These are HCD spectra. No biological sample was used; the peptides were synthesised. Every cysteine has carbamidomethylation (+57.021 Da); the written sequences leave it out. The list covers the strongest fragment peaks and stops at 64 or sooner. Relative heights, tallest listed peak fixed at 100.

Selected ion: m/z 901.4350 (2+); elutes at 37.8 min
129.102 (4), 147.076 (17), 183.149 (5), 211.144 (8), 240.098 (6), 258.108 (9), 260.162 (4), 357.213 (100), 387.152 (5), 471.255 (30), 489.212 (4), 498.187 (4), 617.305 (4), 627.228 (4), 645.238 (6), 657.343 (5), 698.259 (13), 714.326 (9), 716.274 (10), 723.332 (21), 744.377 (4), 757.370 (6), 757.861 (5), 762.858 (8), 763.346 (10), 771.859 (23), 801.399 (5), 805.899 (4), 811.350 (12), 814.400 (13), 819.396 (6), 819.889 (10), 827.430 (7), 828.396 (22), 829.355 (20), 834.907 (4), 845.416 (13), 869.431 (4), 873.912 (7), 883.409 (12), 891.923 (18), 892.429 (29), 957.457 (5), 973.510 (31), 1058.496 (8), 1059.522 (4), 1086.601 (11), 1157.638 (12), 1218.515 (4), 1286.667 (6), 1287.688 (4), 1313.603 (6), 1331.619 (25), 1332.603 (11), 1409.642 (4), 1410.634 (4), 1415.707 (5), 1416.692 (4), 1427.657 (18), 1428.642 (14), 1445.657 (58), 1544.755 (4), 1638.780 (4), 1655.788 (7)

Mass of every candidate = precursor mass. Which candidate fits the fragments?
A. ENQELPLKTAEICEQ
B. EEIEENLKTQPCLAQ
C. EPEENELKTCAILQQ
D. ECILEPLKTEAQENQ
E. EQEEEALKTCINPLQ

Answer: E, EQEEEALKTCINPLQ. Per candidate, the matched b and y ions number 3 for A, 3 for B, 3 for C, 3 for D and 26 for E.

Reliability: secure, 99%
Interpreted peaks: y1 147.08, int(PL-CO) 183.15, int(PL) 211.14, b2-H2O 240.10, b2 258.11, y2 260.16, y3 357.21, b3 387.15, y4 471.26, int(TCIN) 489.21, b4-H2O 498.19, b5-H2O 627.23, b5 645.24, b6-H2O 698.26, b12-H2O^2+ 714.33, b6 716.27, b12^2+ 723.33, y6 744.38, b13-H2O^2+ 762.86, b13-NH3^2+ 763.35, b13^2+ 771.86, b7-H2O 811.35, b14-H2O^2+ 819.40, b14-NH3^2+ 819.89, b14^2+ 828.40, b7 829.36, y7 845.42, parent-H2O^2+ 892.43, b8 957.46, y8 973.51, b9 1058.50, y9 1086.60, y10 1157.64, b10 1218.52, y11 1286.67, b11-H2O 1313.60, b11 1331.62, y12 1415.71, b12-H2O 1427.66, b12-NH3 1428.64, b12 1445.66, y13 1544.76, b14-NH3 1638.78, b14 1655.79